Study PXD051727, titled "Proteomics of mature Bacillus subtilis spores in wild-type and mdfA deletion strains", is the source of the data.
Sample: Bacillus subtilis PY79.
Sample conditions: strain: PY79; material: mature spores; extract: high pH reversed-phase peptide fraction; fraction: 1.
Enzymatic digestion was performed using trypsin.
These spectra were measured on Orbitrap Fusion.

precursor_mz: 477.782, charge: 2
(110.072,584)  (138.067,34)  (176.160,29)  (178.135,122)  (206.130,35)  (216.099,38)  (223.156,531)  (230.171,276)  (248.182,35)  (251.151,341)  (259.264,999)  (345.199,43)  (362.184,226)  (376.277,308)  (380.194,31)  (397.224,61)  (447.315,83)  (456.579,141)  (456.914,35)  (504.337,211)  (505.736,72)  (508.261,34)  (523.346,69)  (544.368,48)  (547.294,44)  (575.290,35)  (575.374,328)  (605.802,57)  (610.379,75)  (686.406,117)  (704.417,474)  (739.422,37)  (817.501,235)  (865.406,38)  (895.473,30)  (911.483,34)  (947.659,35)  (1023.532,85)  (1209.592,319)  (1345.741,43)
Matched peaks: immonium H 110.072, a2 223.156, cleaved tag 230.171, b2 251.151, b3-H2O 362.184, y1 376.277, b3 380.194, y2 447.315, y3 504.337, y4 575.374, y5-H2O 686.406, y5 704.417, y6 817.501
Peptide call: HLEAGAK[TMT6plex]
Confidence: likely
Competing matches: HIEAGAK[TMT6plex] (unlikely)
The I/L forms fit the peaks equally well.